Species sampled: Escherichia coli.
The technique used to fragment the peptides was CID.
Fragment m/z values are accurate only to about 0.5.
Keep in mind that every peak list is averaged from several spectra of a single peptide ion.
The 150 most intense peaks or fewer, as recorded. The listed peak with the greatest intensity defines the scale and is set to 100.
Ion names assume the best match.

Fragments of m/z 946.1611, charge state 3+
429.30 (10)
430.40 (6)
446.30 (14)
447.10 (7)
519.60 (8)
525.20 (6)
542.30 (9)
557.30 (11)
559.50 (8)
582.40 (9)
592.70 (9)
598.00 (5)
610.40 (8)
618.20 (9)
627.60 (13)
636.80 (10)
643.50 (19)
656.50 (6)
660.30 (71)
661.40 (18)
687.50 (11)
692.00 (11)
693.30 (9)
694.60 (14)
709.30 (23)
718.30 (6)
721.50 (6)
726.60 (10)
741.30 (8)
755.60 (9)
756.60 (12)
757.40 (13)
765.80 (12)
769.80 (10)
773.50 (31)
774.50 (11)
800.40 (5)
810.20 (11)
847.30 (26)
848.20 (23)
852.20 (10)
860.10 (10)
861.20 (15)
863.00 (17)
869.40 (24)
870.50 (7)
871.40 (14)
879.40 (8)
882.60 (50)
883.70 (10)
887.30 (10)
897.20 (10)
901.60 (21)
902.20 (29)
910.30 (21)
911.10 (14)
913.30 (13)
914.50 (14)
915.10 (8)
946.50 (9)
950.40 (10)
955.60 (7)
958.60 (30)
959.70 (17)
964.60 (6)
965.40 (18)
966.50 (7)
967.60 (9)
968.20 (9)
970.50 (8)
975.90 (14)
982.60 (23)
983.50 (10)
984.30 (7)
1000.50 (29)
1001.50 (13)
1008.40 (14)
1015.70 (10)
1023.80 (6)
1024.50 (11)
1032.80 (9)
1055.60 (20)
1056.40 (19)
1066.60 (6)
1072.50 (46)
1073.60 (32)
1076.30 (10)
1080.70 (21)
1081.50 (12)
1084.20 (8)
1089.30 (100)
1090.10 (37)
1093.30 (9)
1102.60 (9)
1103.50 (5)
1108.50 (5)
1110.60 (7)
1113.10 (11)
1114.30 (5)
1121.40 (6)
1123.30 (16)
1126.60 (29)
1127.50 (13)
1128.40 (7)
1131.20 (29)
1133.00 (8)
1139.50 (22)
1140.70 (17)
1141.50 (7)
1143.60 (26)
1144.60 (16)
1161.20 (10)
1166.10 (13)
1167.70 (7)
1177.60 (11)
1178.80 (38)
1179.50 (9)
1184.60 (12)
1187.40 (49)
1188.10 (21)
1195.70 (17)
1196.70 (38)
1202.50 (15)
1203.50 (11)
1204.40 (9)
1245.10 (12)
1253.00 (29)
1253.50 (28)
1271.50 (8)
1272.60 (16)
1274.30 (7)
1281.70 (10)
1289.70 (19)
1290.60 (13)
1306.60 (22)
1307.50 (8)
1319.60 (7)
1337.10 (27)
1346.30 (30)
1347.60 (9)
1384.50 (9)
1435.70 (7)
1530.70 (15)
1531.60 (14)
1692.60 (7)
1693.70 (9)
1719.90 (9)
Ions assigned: 429.30 b4, 446.30 y4, 557.30 b5, 559.50 y5, 660.30 y6, 661.40 y6 iso1, 773.50 y7, 869.40 b8-H2O, 882.60 b16++, 887.30 b8, 901.60 y8, 958.60 y9, 959.70 y9 iso1, 1000.50 b9, 1001.50 b9 iso1, 1032.80 b19++, 1072.50 y10, 1073.60 y10 iso1, 1089.30 b20++, 1126.60 y11-NH3, 1127.50 y11-NH3 iso1, 1139.50 b21++, 1143.60 y11, 1144.60 y11 iso1, 1184.60 b11-H2O, 1187.40 b22-H2O++, 1202.50 b11, 1203.50 b11 iso1, 1272.60 b12-NH3 or b24-H2O++, 1281.70 b24++, 1289.70 b12, 1290.60 b12 iso1, 1306.60 y12, 1307.50 y12 iso1, 1530.70 b14, 1531.60 b14 iso1, 1693.70 b15
Peptide matches:
- LTTLQDNTITTSLQYANGQITLNGQK [0.99]
Molecular formula: C121H202N34O44 | Cleavages seen: 16 of 25 | Order taken from the database: L1-L4, D6-T8, L13-Q14, N23-G24, Q25-K26